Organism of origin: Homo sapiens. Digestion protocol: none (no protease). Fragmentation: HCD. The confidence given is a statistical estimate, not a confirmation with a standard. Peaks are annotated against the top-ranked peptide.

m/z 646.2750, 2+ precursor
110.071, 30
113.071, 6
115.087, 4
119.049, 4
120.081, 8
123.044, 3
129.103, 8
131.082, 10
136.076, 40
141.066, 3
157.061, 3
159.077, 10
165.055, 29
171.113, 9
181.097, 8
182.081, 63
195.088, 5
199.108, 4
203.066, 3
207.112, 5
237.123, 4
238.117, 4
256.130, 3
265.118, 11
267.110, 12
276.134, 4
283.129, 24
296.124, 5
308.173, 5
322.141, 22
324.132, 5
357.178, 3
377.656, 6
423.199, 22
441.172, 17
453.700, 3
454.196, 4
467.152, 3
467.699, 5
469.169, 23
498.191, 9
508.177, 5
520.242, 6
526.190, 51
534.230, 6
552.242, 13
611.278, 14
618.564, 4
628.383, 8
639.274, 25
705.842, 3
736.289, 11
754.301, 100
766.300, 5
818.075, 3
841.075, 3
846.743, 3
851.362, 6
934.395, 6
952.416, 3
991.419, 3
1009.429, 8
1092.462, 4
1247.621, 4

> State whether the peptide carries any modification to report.
Nope.

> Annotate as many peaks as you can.
182.081 y(1) +Y, 283.129 y(2) +T, 203.066 b(2) +SD, 469.169 b(4) +EH, 526.190 b(5) +G, 639.274 b(6) +I, 754.301 b(7) +D, 377.656 b(7)^2, 851.362 b(8) +P, 1009.429 b(10) +TG, 265.118 y(2)-H2O, 322.141 y(3)-H2O, 520.242 y(5)-H2O, 508.177 b(5)-H2O, 736.289 b(7)-H2O, 934.395 b(9)-H2O, 467.699 b(9)-H2O^2, 991.419 b(10)-H2O, 1092.462 b(11)-H2O, 441.172 a(4), 611.278 a(6), 131.082 int TG-CO, 141.066 int TG-H2O, 159.077 int TG, 171.113 int GI, 181.097 int PT-H2O, 195.088 int HG, 199.108 int PT, 238.117 int PTG-H2O, 256.130 int PTG, 267.110 int EH, 308.173 int HGI, 324.132 int EHG, 357.178 int PTGT, 423.199 int HGID, 110.071 immonium H, 136.076 immonium Y

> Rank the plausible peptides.
SDEHGIDPTGTY
Confidence: 99%

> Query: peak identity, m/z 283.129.
m/z 283.129: y(2), the last 2 residues (TY), charge 1+.

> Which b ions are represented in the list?
b2, b4, b5, b6, b7, b8 and b10.